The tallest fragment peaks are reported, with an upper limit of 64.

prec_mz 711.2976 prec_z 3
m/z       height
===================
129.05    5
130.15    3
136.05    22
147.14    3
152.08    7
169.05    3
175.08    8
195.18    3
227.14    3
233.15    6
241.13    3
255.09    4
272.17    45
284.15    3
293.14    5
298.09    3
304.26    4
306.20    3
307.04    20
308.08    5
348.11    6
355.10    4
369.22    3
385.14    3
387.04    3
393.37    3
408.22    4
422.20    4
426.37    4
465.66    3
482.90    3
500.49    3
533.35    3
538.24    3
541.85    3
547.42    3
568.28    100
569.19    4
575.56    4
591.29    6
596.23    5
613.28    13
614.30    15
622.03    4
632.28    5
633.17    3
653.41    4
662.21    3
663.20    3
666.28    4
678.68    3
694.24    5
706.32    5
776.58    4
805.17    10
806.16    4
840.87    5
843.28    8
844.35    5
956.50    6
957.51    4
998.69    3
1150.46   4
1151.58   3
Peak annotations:
y1 +R 175.08
y2 +E 304.26
y5 +SAE 591.29
y6 +D 706.32
y7 +H 843.28
y8 +L 956.50
y10 +GH 1150.46
y11++ +L 632.28
y16++ 805.17
b4-H3PO4 241.13
b5-H3PO4 298.09
b6-H3PO4 355.10
b16-H3PO4++ 596.23
y7 isotope 844.35
y8 isotope 957.51
y10 isotope 1151.58
Match: GGGS[Phospho]GGAGGGSSLGHLHDSAEER
How sure: good
Runners-up: none
Theoretical neutral mass: 2130.8716 Da | Error: -0.3 ppm | Bond coverage: 9 of 22 | Organism: Mus musculus | Observed mass: 2130.871 Da | Order taken from the database: G1-A7, G8-S12, G14-H15, S19-E21

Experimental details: Source species: Mus musculus. Recorded on Orbitrap Fusion Lumos. The fragment scans are low resolution (about ±0.5 m/z).